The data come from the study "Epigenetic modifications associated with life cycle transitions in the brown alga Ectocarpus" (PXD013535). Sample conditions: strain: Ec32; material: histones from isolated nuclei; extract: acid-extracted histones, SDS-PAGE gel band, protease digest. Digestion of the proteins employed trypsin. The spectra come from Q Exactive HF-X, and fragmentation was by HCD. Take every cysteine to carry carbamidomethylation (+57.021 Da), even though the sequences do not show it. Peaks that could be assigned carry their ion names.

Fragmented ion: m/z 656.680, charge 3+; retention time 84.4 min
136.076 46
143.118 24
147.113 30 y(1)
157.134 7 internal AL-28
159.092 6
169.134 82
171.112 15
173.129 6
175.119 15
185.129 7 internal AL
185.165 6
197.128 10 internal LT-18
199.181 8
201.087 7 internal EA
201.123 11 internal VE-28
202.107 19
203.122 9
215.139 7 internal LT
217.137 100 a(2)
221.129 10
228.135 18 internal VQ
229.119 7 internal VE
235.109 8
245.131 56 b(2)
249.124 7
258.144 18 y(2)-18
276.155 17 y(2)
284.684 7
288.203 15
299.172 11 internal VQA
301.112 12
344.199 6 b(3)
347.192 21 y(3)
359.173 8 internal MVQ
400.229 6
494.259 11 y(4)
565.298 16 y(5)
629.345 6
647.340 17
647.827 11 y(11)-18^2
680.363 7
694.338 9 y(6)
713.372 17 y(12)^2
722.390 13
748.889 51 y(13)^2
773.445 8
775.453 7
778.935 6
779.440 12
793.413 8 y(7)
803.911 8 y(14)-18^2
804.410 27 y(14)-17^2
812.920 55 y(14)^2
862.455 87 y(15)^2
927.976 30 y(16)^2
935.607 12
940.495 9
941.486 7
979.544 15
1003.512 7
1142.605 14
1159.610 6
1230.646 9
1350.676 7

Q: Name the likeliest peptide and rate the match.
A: IMVQALTDRFVEAFAEK, firm

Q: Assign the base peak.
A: m/z 217.137 = a(2); the first 2 residues (IM), charge 1+, minus CO.

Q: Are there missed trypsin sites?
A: 1, namely after R9.

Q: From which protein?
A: Methionine synthase (MTR, D7FUT0), residues 1083 to 1099.